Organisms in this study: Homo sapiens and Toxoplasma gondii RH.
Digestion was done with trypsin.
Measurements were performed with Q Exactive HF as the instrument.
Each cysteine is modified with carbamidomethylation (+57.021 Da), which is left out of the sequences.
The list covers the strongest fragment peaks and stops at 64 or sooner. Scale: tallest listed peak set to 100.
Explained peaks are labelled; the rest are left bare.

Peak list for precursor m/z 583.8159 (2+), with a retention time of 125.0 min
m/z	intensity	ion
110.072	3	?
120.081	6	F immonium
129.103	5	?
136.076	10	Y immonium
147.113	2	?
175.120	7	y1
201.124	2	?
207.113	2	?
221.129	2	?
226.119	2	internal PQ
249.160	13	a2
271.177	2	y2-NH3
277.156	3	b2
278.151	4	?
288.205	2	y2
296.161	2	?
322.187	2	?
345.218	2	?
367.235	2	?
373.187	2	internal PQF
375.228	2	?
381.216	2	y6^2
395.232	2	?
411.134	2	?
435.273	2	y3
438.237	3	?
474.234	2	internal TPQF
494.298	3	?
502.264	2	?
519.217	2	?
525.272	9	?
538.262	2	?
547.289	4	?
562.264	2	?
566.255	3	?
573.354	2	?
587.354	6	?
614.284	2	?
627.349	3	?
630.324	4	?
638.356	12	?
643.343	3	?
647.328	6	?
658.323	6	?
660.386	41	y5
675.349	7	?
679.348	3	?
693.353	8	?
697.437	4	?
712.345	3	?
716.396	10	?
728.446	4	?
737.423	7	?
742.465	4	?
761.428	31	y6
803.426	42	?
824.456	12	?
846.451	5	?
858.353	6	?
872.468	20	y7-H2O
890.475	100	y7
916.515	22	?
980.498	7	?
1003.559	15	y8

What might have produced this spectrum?
1) YLETPQFLR (high)

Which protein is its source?
Putative RNA methyltransferase (BN1205_033320, B9QH00, Toxoplasma gondii), residues 555 to 563.